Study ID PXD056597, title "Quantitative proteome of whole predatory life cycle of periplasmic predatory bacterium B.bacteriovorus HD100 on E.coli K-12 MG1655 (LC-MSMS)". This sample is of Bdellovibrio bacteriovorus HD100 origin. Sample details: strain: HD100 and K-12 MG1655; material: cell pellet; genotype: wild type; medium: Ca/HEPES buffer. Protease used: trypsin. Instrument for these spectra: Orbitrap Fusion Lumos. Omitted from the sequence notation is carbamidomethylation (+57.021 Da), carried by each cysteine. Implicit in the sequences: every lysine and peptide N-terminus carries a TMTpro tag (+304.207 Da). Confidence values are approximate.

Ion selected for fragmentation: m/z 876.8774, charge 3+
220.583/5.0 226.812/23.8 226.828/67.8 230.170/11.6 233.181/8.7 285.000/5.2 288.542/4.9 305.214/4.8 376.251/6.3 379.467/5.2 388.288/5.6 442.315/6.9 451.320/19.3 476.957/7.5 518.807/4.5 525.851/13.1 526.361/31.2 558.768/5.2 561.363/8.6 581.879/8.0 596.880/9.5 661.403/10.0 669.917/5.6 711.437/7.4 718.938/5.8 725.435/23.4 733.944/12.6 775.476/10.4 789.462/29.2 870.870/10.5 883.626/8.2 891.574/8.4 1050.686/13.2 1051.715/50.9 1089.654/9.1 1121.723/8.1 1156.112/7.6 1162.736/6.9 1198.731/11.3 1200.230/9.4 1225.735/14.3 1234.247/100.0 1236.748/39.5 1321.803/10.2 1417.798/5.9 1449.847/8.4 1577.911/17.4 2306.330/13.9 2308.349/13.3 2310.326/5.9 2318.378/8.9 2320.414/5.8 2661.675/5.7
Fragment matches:
- y1 +K, 451.320
- y2 +K, 883.626
- y2^2, 442.315
- y4 +PA, 1051.715
- y4^2, 526.361
- y7^2 +EQQ, 718.938
- b1 +A, 376.251
- b4 +KIE, 1050.686
- b4^2, 525.851
- b5 +A, 1121.723
- b5^2, 561.363
- b6^2 +A, 596.880
- b7 +E, 1321.803
- b7^2, 661.403
- b8 +Q, 1449.847
- b8^2, 725.435
- b9 +Q, 1577.911
- b9^2, 789.462
- b12^2 +PAK, 1089.654
- y5-NH3, 1162.736
- y5-NH3^2, 581.879
- prec-H2O^3, 870.870
- intact tag, 305.214
Likeliest peptide: AKIEAAEQQPAKK
How sure: 0.99
Modifications: only the fixed ones
Chemical formula: C93[13C]28H206N22[15N]8O32
Calculated mass: 2627.6117 Da
Intensity explained: 42%
Bonds covered: 9 of 12
Residues whose order the peaks leave open: K2-E4, P10-A11